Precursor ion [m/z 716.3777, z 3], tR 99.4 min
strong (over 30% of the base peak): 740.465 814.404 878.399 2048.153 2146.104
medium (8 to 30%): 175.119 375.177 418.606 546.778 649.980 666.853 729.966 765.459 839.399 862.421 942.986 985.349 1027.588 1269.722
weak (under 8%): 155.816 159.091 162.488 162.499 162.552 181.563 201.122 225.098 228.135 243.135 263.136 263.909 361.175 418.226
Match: YVPRAILVDLEPGTM[Oxidation]DSVR, probability 0.40; YVPRALLVDLEPGTM[Oxidation]DSVR, probability 0.20
Assigned peaks, assuming the first: 175.119 -> y1, 878.399 -> y8, 942.986 -> y17++, 263.136 -> b2, 1027.588 -> b9, 1269.722 -> b11, 814.404 -> y8-CH4SO

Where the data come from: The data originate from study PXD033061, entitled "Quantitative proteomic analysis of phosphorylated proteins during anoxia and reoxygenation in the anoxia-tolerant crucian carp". Species sampled: Carassius carassius. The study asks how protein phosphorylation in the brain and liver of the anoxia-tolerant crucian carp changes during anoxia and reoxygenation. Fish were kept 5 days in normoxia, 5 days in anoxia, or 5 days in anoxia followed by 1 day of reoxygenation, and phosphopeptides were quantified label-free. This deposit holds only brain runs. Digestion protease: trypsin. MS/MS acquired on Q Exactive.